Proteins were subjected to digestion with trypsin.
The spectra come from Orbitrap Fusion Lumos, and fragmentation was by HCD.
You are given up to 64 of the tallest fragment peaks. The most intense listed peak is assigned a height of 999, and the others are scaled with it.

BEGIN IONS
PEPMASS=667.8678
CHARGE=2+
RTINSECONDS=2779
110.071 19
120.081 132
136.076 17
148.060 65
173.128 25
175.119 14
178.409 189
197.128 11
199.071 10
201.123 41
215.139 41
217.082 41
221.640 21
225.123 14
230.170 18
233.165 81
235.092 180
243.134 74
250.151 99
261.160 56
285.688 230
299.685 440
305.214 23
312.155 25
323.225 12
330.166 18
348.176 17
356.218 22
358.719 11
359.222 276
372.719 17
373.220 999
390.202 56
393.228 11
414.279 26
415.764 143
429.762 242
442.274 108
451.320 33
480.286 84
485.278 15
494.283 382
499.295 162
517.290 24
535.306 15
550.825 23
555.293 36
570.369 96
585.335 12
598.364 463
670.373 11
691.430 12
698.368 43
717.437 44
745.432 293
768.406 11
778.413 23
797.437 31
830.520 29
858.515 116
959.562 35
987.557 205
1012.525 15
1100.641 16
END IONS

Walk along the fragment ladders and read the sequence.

For the precursor at m/z 667.8678 in charge state 2+, the neutral mass is 1333.721 Da.

y series (read from the C-terminus; start 19.018, water plus a proton):
y1 148.060: +129.042 = E
y2 235.092: +87.032 = S
y3 348.176: +113.084 = L/I
Beyond the last y ion, up to the whole peptide (MH+): 986.55 = a gap (residues unknown)

Starting from a proton (1.007), the b series reads from the N-terminus:
b1 442.274: +441.267 = H with the terminal +304.21
b2 499.295: +57.021 = G
b3 598.364: +99.069 = V
b4 745.432: +147.068 = F
b5 858.515: +113.083 = L/I
b6 987.557: +129.042 = E
b7 1100.641: +113.084 = L/I
Interval from the last b ion to the full peptide (MH+ less H2O): 216.08 = tentatively D + T, or E + S, order unknown

The matching peptide is (tmtpro)-HGVFLELSE; 1333.720 Da is its calculated mass. Note that the steps do not separate L from I.

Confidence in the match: firm
Interpreted peaks: y1 (148.06) | y2 (235.09) | y3 (348.18) | b1 (442.27) | b2 (499.30) | b3 (598.36) | b4 (745.43) | b4 2+ (373.22) | b5 (858.52) | b5 2+ (429.76) | b6 (987.56) | b6 2+ (494.28) | b7 (1100.64) | b7 2+ (550.83) | y2-H2O (217.08) | y3-H2O (330.17) | b6-H2O 2+ (485.28) | b8-H2O 2+ (585.34) | a1 (414.28) | a3 (570.37) | a4 (717.44) | a5 (830.52) | a6 (959.56) | int LS-CO (173.13) | int LS (201.12) | int LE-CO (215.14) | int LE-H2O (225.12) | int FL-CO (233.17) | int LE (243.13) | int FL (261.16) | int LEL (356.22) | int FLE (390.20) | imm H (110.07) | imm F (120.08) | whole tag (305.21)